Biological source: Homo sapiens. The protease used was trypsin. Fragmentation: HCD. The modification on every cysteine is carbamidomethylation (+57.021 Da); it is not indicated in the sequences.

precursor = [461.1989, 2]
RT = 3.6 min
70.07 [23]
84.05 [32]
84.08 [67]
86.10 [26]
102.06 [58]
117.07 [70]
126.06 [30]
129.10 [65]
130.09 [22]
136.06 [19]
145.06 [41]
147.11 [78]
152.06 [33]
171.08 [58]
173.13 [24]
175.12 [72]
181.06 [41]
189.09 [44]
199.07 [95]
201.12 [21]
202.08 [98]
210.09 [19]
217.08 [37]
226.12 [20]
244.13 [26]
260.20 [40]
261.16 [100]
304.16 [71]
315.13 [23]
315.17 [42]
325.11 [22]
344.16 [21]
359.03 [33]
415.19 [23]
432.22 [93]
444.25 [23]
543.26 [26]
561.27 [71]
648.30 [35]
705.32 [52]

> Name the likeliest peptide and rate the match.
ESGSEQER
Probability: 99%

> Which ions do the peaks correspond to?
84.05 = Imm-E-H2O, 102.06 = a1, 175.12 = y1, 189.09 = a2, 199.07 = b2-H2O, 217.08 = b2, 304.16 = y2, 344.16 = y6-H2O 2+, 415.19 = y3-NH3, 432.22 = y3, 543.26 = y4-H2O, 561.27 = y4, 648.30 = y5, 705.32 = y6